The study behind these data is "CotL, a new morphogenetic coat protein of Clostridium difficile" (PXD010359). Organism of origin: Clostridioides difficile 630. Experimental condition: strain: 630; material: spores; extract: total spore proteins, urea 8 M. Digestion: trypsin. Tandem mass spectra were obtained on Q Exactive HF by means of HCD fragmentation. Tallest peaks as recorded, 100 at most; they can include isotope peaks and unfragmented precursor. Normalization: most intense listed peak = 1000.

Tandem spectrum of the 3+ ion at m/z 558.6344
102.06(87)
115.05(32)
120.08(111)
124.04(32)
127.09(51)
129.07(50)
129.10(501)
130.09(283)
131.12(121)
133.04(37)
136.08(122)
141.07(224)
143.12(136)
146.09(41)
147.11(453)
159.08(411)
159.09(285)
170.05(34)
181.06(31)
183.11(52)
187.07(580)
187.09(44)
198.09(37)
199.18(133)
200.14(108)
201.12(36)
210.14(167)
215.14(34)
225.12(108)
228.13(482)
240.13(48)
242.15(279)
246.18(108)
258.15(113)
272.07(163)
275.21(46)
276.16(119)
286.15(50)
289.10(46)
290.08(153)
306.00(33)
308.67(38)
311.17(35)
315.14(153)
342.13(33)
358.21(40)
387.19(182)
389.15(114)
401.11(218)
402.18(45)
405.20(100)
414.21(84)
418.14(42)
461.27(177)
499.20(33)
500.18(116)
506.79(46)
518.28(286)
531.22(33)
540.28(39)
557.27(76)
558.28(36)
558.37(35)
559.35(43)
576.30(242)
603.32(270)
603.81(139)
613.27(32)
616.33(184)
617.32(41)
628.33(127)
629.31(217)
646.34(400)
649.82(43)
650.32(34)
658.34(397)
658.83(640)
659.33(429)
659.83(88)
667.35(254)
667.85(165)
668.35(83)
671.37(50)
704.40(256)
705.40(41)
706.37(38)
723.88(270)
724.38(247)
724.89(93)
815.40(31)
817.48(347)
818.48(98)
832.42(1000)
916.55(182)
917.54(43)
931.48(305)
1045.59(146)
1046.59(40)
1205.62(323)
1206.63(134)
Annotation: 102.06 = imm E; 115.05 = b2; 129.10 = y1-18; 130.09 = y1-17; 133.04 = imm C(cam); 147.11 = y1; 200.14 = a3; 228.13 = b3; 246.18 = y2; 389.15 = internal C[Carbamidomethyl]EV; 402.18 = internal IQC[Carbamidomethyl]; 418.14 = internal QC[Carbamidomethyl]E; 461.27 = y4; 531.22 = internal IQC[Carbamidomethyl]E; 576.30 = y5; 603.32 = y10^2; 603.81 = y10^2+i; 629.31 = b6; 658.34 = y11-18^2; 658.83 = y11-17^2; 659.33 = y11-17^2+i; 659.83 = y11-17^2+2i; 667.35 = y11^2; 667.85 = y11^2+i; 668.35 = y11^2+2i; 704.40 = y6; 705.40 = y6+i; 723.88 = y12^2; 724.38 = y12^2+i; 724.89 = y12^2+2i; 817.48 = y7; 818.48 = y7+i; 916.55 = y8; 1045.59 = y9; 1046.59 = y9+i; 1205.62 = y10; 1206.63 = y10+i
First choice: GGIIQC[Carbamidomethyl]EVLKDNTVK
Confidence: high, 99%
Chemical formula: C71H124N20O24S; Theoretical neutral mass: 1672.8818 Da; Species: Clostridioides difficile
Likely interfering peptide: GEVWQIEEK (2+, m/z 559.28): 187.07 = b2; 276.16 = y2; 405.20 = y3; 518.28 = y4; 646.34 = y5; 832.42 = y6; 931.48 = y7